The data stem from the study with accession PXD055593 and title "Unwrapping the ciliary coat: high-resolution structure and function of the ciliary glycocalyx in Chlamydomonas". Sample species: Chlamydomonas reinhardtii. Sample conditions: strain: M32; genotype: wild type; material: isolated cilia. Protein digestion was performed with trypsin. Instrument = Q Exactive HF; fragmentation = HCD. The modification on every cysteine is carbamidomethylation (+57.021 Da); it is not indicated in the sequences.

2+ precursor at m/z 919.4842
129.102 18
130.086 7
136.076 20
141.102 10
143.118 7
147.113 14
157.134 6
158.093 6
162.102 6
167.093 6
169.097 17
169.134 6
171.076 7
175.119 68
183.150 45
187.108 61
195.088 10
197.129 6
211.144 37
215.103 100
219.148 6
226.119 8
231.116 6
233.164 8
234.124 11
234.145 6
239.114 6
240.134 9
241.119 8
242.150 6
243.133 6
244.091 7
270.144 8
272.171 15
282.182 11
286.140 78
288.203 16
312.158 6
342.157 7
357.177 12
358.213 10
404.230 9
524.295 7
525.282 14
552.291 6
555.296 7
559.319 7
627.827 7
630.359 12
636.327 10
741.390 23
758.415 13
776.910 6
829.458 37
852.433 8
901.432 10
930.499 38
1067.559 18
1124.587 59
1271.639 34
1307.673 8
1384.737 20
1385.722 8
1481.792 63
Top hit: DVAAPLFGHTAQAAAIER (near certain)
Mods: none; Precursor error: +3.0 ppm; Matched intensity: 76%; Bond coverage: 13 of 17; Source protein: EF-hand domain-containing protein (CHLRE_14g618750v5, A0A2K3CXT1); Position in protein: 509-526; Protein's organism: Chlamydomonas reinhardtii; Measured neutral mass: 1836.954 Da; Specificity: one end was not made by the enzyme; Order not shown by the fragments: D1-V2, A14-E17
Ions assigned: 175.119 [y1], 559.319 [y5], 630.359 [y6], 758.415 [y7], 829.458 [y8], 930.499 [y9], 1067.559 [y10], 1124.587 [y11], 1271.639 [y12], 636.327 [y12^2+], 1384.737 [y13], 1481.792 [y14], 741.390 [y14^2+], 776.910 [y15^2+], 215.103 [b2], 286.140 [b3], 357.177 [b4], 158.093 [y1-17], 525.282 [y10-18^2+], 187.108 [a2], 141.102 [int(AP-28)], 167.093 [int(GH-28)], 169.097 [int(AP)], 183.150 [int(PL-28)], 195.088 [int(GH)], 211.144 [int(PL)], 239.114 [int(HT)], 240.134 [int(AAP)], 242.150 [int(VAA)], 243.133 [int(IE)], 282.182 [int(APL)], 342.157 [int(FGH)], 358.213 [int(PLF)], 552.291 [int(PLFGH)]